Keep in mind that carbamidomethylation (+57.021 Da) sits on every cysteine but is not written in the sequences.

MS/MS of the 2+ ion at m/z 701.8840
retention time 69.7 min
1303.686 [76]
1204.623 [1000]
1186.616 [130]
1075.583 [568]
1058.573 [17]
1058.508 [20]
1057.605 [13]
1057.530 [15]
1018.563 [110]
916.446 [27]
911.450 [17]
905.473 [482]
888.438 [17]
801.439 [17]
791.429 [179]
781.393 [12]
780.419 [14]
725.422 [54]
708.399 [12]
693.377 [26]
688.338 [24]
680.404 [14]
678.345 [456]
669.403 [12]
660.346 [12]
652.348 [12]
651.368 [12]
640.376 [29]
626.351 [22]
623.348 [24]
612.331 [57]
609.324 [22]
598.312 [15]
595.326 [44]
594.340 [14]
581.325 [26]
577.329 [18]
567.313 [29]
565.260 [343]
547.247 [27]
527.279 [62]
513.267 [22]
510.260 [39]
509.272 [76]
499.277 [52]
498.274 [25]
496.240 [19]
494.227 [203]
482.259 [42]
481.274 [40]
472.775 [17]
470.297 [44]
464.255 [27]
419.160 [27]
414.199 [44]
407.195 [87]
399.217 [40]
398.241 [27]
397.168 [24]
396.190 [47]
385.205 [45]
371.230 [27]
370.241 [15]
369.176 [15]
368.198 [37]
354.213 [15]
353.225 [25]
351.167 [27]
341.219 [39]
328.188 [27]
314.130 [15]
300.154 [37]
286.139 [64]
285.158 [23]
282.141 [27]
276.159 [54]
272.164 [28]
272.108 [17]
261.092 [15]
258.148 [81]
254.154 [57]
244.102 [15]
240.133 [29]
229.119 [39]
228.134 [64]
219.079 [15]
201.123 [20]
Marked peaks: 276.16 is y2; 407.20 is y3; 494.23 is y4; 565.26 is y5; 678.35 is y6; 791.43 is y7; 905.47 is y8; 1018.56 is y9; 1075.58 is y10; 1204.62 is y11; 1303.69 is y12; 652.35 is y12++; 328.19 is b3; 385.21 is b4; 612.33 is b6; 725.42 is b7; 258.15 is y2-H2O; 547.25 is y5-H2O; 660.35 is y6-H2O; 888.44 is y8-NH3; 1058.57 is y10-NH3; 1186.62 is y11-H2O; 708.40 is b7-NH3; 693.38 is precursor-NH3++; 201.12 is VE-CO internal; 219.08 is SM internal; 228.13 is LN internal; 229.12 is VE internal; 261.09 is ME internal; 286.14 is VEG internal; 300.15 is EGL internal; 341.22 is LNI internal; 398.24 is GLNI internal; 414.20 is EGLN internal; 419.16 is ASME internal
Proposed peptide: VVEGLNIIASMEK
Conf.: 0.99
Molecular formula: C61H107N15O20S; Calculated monoisotopic mass: 1401.7538 Da; Intensity explained: 76%; Backbone bonds with an ion: 11 of 12; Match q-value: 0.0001

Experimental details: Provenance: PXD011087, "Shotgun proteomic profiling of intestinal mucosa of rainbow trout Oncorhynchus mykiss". The sample was taken from Oncorhynchus mykiss. The sample: material: posterior intestinal mucosa; treatment: Yersinia ruckeri biotype 1 (CSF007-82) bath exposure; time: 3 days post exposure; extract: FASP tryptic digest. The peptides result from digestion with trypsin. MS used: TripleTOF 5600.